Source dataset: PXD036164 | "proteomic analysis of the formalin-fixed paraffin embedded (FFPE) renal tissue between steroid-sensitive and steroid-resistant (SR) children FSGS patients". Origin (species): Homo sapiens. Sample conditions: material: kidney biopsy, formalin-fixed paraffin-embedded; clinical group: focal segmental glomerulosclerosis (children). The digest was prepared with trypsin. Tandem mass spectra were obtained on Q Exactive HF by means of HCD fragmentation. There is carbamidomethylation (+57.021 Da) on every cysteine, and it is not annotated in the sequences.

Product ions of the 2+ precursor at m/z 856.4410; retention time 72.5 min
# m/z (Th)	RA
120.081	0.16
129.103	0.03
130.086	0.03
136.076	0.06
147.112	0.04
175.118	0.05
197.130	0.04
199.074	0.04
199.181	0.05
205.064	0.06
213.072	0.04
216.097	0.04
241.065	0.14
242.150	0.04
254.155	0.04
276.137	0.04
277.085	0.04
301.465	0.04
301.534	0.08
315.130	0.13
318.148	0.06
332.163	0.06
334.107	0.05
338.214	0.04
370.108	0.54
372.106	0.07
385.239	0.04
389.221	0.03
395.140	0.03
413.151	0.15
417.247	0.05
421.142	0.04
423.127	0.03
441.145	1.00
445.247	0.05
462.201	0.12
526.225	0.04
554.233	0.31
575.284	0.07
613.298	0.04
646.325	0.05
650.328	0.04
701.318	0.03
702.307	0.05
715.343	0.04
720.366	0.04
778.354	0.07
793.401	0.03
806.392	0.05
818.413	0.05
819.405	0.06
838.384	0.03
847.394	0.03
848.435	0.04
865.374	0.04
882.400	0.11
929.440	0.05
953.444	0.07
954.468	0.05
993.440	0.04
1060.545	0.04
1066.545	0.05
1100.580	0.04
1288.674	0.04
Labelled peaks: 120.081 [immonium F]; 129.103 [y1-H2O]; 130.086 [y1-NH3]; 147.112 [y1]; 315.130 [b3]; 462.201 [b4]; 575.284 [b5]; 646.325 [b6]; 806.392 [y8]; 953.444 [y9]; 1066.545 [y10]
Possible peptides:
1. (+27.99)-TQGFLALFSGDTGEIK (prob. 0.40)
2. other (prob. 0.60)
Precursor neutral mass: 1710.867 Da